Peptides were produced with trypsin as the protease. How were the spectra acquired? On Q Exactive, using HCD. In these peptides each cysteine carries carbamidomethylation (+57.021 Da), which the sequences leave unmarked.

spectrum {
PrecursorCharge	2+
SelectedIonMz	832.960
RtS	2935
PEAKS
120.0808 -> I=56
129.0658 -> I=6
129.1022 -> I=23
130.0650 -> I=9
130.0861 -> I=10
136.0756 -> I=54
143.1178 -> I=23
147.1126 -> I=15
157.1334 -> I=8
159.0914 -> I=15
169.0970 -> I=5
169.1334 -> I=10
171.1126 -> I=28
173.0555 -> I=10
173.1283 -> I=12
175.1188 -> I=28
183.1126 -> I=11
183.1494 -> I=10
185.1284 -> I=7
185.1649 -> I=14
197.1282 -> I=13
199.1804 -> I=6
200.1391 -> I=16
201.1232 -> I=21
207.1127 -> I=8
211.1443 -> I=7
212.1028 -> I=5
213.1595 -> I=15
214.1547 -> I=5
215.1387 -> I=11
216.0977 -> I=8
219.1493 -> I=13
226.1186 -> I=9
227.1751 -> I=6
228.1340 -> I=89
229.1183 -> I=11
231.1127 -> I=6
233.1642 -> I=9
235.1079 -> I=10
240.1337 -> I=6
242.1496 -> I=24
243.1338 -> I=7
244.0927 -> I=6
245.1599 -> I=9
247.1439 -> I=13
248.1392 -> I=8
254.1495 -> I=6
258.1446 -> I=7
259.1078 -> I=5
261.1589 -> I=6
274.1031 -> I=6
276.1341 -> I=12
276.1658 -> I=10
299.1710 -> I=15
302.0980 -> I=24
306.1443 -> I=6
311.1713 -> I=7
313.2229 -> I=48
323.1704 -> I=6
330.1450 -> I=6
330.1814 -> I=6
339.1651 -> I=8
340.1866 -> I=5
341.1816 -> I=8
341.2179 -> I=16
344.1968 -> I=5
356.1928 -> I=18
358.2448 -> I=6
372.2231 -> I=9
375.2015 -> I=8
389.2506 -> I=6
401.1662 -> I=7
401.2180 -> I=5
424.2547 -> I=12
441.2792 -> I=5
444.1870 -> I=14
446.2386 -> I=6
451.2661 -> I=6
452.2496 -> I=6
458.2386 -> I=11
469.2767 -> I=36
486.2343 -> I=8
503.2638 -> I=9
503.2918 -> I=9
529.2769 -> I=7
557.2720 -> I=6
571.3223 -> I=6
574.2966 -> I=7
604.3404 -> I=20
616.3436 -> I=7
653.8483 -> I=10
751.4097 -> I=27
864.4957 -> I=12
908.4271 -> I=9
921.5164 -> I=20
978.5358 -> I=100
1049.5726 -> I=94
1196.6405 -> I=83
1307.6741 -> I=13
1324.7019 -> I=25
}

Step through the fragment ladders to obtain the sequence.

The precursor sits at m/z 832.960 with charge 2+, so the neutral mass is 1663.905 Da.

The y series is read from the C-terminus and starts from water plus a proton (19.018):
y1 175.1188: +156.1010 = R
y2 276.1658: +101.0470 = T
y3 389.2506: +113.0848 = L/I
y4 503.2918: +114.0412 = N
y5 604.3404: +101.0486 = T
y6 751.4097: +147.0693 = F
y7 864.4957: +113.0860 = L/I
y8 921.5164: +57.0207 = G
y9 978.5358: +57.0194 = G
y10 1049.5726: +71.0368 = A
y11 1196.6405: +147.0679 = F
y12 1324.7019: +128.0614 = Q
Beyond the last y ion, up to the whole peptide (MH+): 340.21 = a stretch that the mass alone does not identify

b ions in order from the N-terminus, measured from a proton (1.007):
b2 171.1126: +170.1053 = tentatively A + V, or G + L/I, order unknown
b3 228.1340: +57.0214 = G
b4 341.2179: +113.0839 = L/I
b5 469.2767: +128.0588 = Q
b6 616.3436: +147.0669 = F

These steps get as far as <170.1053>GLQFAGGLFTNLTR, leaving the gaps open. Read L as L or I.

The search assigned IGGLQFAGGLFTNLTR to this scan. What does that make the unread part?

The gap of 170.1053 is IG, calculated 170.106.
Calculated mass 1663.905 Da; observed 1663.905 Da.

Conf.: 0.99
Ion assignments: imm F (120.0808) | int. AG (129.0658) | a2 (143.1178) | b2 (171.1126) | y1 (175.1188) | int. LT-H2O (197.1282) | a3 (200.1391) | int. LQ-CO (214.1547) | int. LT (215.1387) | int. TN (216.0977) | b3 (228.1340) | int. LF-CO (233.1642) | int. LQ (242.1496) | int. QF-CO (248.1392) | int. LF (261.1589) | int. QF (276.1341) | y2 (276.1658) | int. GLQ (299.1710) | a4 (313.2229) | b4 (341.2179) | int. GGLQ (356.1928) | y3-NH3 (372.2231) | int. GGLF (375.2015) | y3 (389.2506) | a5 (441.2792) | int. GLQF (446.2386) | b5-H2O (451.2661) | b5-NH3 (452.2496) | b5 (469.2767) | y4 (503.2918) | y5 (604.3404) | b6 (616.3436) | y12-H2O 2+ (653.8483) | y6 (751.4097) | y7 (864.4957) | y8 (921.5164) | y9 (978.5358) | y10 (1049.5726) | y11 (1196.6405) | y12-NH3 (1307.6741) | y12 (1324.7019)